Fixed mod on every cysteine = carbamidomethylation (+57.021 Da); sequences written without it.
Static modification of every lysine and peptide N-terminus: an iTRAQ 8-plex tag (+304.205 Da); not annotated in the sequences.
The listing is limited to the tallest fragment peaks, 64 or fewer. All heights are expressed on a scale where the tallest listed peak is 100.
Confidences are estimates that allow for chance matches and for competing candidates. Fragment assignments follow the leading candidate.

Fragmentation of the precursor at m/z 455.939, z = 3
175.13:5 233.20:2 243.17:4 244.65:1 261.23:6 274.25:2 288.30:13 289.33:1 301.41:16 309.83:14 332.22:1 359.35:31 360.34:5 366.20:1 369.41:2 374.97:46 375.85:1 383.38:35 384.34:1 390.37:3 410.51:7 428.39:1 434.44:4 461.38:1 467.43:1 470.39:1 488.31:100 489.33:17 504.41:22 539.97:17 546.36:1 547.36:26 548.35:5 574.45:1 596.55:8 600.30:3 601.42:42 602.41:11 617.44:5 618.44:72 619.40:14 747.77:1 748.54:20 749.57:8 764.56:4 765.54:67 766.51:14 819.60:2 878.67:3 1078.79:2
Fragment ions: y1 +R at 175.13 | y2 +L at 288.30 | y3 +A at 359.35 | y4 +E at 488.31 | y5 +L at 601.42 | y5 2+ at 301.41 | y6 +F at 748.54 | y6 2+ at 374.97 | y7 +A at 819.60 | y7 2+ at 410.51 | b1 +E at 434.44 | b2 +L at 547.36 | b2 2+ at 274.25 | b3 +A at 618.44 | b3 2+ at 309.83 | b4 +F at 765.54 | b4 2+ at 383.38 | b5 +L at 878.67 | b6 2+ +E at 504.41 | b7 2+ +A at 539.97 | b8 2+ +L at 596.55 | y3 13C at 360.34 | y4 13C at 489.33 | b2 13C at 548.35 | y5 13C at 602.41 | b3 13C at 619.40 | y6 13C at 749.57 | b4 13C at 766.51
Top candidate: ELAFLEALR
Chance of being right: 99%
Molecular formula: C56[13C]7H104N15[15N]O17 | Monoisotopic mass: 1364.7971 Da | Intensity explained: 93% | Backbone bonds with an ion: 8 of 8 | Protein: Ethanolamine-phosphate cytidylyltransferase (Pcyt2, O88637)

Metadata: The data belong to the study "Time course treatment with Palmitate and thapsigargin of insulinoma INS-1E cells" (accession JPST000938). Species sampled: Rattus rattus. Experimental condition: material: INS-1E insulinoma cells; strain: INS-1E. The proteins had been digested by trypsin. Measured on LTQ Orbitrap Velos (CID). MS2 resolution: low (0.5 m/z tolerance).